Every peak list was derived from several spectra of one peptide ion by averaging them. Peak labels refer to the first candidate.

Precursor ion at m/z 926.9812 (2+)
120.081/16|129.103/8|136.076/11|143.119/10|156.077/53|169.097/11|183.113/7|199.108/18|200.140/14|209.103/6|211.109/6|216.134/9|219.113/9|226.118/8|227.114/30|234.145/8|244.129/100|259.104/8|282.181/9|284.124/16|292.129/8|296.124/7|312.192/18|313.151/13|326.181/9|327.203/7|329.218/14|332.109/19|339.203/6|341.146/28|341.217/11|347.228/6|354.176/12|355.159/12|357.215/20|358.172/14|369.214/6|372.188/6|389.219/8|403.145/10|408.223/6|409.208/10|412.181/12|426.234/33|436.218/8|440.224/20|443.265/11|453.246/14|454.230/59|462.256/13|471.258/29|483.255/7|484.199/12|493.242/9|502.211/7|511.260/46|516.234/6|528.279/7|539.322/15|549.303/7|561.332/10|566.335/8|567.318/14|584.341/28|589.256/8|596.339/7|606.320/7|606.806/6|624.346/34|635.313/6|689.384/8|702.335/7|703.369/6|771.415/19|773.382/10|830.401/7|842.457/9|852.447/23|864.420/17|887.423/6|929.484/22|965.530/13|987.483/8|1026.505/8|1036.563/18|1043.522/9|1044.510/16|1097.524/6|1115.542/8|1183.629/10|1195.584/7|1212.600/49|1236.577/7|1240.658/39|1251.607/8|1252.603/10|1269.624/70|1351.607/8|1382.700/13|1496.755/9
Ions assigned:
156.077 → y1
227.114 → y2
326.181 → y3
440.224 → y4
511.260 → y5
624.346 → y6
771.415 → y7
842.457 → y8
929.484 → y9
1044.510 → y10
1115.542 → y11
1212.600 → y12
606.806 → y12 2+
1269.624 → y13
635.313 → y13 2+
1382.700 → y14
1496.755 → y15
244.129 → b3
357.215 → b4
471.258 → b5
584.341 → b6
209.103 → y2-H2O
1026.505 → y10-H2O
1097.524 → y11-H2O
1195.584 → y12-NH3
1251.607 → y13-H2O
1252.603 → y13-NH3
226.118 → b3-H2O
339.203 → b4-H2O
453.246 → b5-H2O
454.230 → b5-NH3
566.335 → b6-H2O
567.318 → b6-NH3
216.134 → a3
329.218 → a4
443.265 → a5
169.097 → int. PA
219.113 → int. AF
284.124 → int. PAD
327.203 → int. VIN
341.146 → int. GPAD
341.217 → int. INL
589.256 → int. PADSAF
120.081 → imm(F)
Likeliest peptide: SGVINLGPADSAFLANVAH (very strong)
Calculated monoisotopic mass: 1851.9479 Da | Bond coverage: 16 of 18 | Residues the ladder does not order: S1-V3

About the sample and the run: organism=Escherichia coli. Fragmentation method: HCD.